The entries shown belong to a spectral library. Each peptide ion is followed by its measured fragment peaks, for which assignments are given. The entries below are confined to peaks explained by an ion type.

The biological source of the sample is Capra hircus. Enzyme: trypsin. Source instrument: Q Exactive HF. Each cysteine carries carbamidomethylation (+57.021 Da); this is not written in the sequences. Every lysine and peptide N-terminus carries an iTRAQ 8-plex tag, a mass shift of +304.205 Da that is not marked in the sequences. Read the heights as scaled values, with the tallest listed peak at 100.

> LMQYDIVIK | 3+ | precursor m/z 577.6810
101.071 = 12% = imm Q
104.054 = 25% = imm M
136.076 = 51% = imm Y
305.211 = 31% = tag ion
418.297 = 100% = b1
451.315 = 97% = y1
549.334 = 46% = b2
564.399 = 80% = y2
663.464 = 25% = y3
677.396 = 31% = b3
955.484 = 87% = b5
Confidence: 0.99

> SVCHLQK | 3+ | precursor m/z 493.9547
101.071 = 1% = imm Q
110.071 = 100% = imm H
133.043 = 16% = imm C(cam)
223.156 = 3% = int. HL-CO
251.151 = 3% = int. HL
270.102 = 3% = int. CH-CO
298.097 = 4% = int. CH
305.210 = 5% = tag ion
364.245 = 1% = a1
392.241 = 17% = b1
394.703 = 7% = b4++
415.261 = 2% = y4++
451.246 = 1% = b5++
451.315 = 10% = y1
463.315 = 6% = a2
473.300 = 7% = b2-H2O
491.310 = 18% = b2
562.347 = 9% = y2-NH3
579.374 = 5% = y2
623.345 = 11% = a3
633.331 = 1% = b3-H2O
651.341 = 29% = b3
692.458 = 6% = y3
760.402 = 3% = a4
788.401 = 4% = b4
Confidence: 0.99

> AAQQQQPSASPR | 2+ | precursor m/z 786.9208
175.119 = 47% = y1
255.146 = 65% = y2-NH3
272.173 = 48% = y2
376.246 = 100% = b1
447.283 = 45% = b2
614.324 = 96% = y6
742.391 = 50% = y7
870.448 = 45% = y8
1197.598 = 92% = y11
Confidence: 0.99